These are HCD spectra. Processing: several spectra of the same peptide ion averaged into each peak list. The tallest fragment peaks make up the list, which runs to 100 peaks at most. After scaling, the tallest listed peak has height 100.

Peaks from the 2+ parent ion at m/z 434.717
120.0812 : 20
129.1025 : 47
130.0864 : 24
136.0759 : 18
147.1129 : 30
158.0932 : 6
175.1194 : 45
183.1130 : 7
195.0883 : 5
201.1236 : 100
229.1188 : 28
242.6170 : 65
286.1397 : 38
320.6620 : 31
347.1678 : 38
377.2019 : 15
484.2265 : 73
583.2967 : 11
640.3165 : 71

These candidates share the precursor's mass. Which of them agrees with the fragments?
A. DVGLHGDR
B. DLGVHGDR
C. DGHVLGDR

Answer: B
Matches (b and y ions) = 5 for A, 10 for B and 3 for C.

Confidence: 0.99
Peaks accounted for: a2 = 201.12, y4 = 484.23, y6 = 640.32, y4++ = 242.62, y1 = 175.12, y3 = 347.17, b3 = 286.14, y6++ = 320.66, b2 = 229.12, y7++ = 377.20, y5 = 583.30, y1-NH3 = 158.09, internal-HG = 195.09